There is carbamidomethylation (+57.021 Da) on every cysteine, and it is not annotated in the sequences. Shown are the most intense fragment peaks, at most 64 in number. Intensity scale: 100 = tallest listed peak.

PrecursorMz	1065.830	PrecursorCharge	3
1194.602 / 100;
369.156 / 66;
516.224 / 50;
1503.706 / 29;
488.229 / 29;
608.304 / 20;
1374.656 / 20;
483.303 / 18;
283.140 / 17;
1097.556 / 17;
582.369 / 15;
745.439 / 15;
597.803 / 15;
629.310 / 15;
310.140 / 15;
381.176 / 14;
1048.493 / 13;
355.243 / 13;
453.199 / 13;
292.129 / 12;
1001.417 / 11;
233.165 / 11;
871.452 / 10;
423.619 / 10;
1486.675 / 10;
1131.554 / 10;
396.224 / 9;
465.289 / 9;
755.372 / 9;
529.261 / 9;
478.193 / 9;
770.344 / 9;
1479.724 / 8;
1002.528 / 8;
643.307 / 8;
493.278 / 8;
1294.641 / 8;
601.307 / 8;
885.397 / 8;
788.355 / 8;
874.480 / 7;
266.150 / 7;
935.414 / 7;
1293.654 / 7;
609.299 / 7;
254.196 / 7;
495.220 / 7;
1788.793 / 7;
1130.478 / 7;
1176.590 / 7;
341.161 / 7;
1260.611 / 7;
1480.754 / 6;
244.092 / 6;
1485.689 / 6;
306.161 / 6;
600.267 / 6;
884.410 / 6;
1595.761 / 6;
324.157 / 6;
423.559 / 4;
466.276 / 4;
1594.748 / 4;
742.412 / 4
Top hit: DPPANLFEDMDLN[+0.9840]KDGEVPPEEFSTFIK
Est. probability: 70%
Lower-ranked matches: DPPANLFEDMDLNKDGEVPPEEFSTFIK isolated at M+1 (30%)
The extra dalton could be deamidation or an isotope peak.
From protein: Peptidyl-prolyl cis-trans isomerase FKBP10 (FKBP10, Q96AY3)
Protein's organism: Homo sapiens
What each peak is (best match): 742.412 y6, 871.452 y7, 1097.556 y9, 1194.602 y10, 597.803 y10 2+, 1293.654 y11, 1479.724 y13, 1594.748 y14, 310.140 b3, 381.176 b4, 495.220 b5, 608.304 b6, 755.372 b7, 884.410 b8, 1130.478 b10, 1176.590 y10-H2O, 292.129 b3-H2O, 478.193 b5-NH3, 266.150 int(PPA), 283.140 int(PAN), 324.157 int(PPE), 396.224 int(PANL), 453.199 int(PPEE), 493.278 int(PPANL), 600.267 int(PPEEF), 1595.761 y14 13C

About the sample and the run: Derived from Homo sapiens. Sample details: material: eutopic endometrial stromal cells; clinical group: control (no endometriosis); method: SILAC spike-in standard, Q Exactive LC-MS/MS. Enzyme used for proteolysis: trypsin. Precursors were fragmented using HCD.